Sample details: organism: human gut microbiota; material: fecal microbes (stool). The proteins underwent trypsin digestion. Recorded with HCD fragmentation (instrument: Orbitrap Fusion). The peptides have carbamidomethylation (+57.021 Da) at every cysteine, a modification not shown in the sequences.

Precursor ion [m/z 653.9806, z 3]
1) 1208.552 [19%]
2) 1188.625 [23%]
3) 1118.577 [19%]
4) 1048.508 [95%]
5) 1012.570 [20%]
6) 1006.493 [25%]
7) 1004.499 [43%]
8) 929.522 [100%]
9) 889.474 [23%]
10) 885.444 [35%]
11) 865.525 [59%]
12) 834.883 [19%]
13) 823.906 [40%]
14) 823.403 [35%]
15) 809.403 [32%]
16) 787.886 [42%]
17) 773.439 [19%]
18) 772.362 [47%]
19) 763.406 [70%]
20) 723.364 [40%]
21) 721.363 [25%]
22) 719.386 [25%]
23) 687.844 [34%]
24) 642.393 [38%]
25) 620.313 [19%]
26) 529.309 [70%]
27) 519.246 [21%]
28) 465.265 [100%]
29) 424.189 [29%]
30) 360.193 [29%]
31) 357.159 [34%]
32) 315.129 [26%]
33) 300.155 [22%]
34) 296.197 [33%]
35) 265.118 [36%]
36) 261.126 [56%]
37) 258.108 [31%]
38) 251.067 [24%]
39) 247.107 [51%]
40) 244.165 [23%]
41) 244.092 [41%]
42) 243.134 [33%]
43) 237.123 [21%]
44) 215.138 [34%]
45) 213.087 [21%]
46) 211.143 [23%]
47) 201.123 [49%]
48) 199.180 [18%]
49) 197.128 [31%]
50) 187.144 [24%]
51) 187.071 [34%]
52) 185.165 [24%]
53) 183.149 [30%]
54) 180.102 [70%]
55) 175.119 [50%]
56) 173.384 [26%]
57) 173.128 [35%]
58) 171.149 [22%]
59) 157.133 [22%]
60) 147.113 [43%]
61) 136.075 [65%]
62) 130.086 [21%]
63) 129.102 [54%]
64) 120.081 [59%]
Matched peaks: 147.113 [y1]; 889.474 [y8]; 1004.499 [y9]; 1188.625 [y11]; 687.844 [y13++]; 723.364 [y14++]; 787.886 [y15++]; 823.403 [y16++]; 244.092 [b3]; 315.129 [b4]; 129.102 [y1-H2O]; 130.086 [y1-NH3]; 823.906 [y16++ M+1]
Peptide call: GADAAEADAALDAIEESGRK (90%)
Mods: none; Molecular formula: C79H130N24O34; Monoisotopic mass: 1958.9181 Da; Precursor error: +0.9 ppm; Explained intensity: 20%; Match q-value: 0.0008; Stretches of unproven order: G1-D3, D8-A9, A10-L11, A13-R19